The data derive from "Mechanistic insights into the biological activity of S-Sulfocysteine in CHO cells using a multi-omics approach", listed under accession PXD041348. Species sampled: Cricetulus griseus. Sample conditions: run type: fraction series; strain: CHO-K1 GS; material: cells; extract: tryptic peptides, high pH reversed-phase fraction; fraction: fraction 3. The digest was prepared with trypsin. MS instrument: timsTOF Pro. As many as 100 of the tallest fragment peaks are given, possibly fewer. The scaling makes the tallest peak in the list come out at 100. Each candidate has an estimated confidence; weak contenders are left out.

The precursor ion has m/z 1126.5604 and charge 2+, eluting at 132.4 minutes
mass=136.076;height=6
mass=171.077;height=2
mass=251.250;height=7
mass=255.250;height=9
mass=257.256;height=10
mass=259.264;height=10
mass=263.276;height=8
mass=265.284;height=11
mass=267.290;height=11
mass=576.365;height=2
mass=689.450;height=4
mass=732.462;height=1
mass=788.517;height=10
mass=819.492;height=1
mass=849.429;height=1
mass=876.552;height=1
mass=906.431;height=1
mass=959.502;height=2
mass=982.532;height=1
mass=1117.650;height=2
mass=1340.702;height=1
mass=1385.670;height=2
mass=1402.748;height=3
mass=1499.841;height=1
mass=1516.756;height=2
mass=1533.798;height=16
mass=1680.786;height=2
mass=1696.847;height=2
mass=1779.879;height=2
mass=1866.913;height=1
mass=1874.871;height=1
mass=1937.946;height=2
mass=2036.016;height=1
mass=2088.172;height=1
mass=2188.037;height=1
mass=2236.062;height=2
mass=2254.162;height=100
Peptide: (tmtpro)-ASLLVSNQNGNMYTSSVY (good, 90%)
Calculated mass: 2251.1115 Da
Precursor error: -2.3 ppm
Explained intensity: 20%
Backbone bonds with an ion: 7 of 17
Precursor neutral mass: 2251.106 Da
Cleavage: one end was not made by the enzyme
Order not fixed by the main ion series: A1-L3, S6-Q8, N9-N11, T14-Y18
Peaks accounted for: 1533.80 is b12+; 788.52 is b5+; 136.08 is imm. Y; 689.45 is b4+; 1402.75 is b11+; 1696.85 is b13+; 576.37 is b3+; 1779.88 is b14-H2O+; 1516.76 is b12-NH3+; 1117.65 is b8+; 1866.91 is b15-H2O+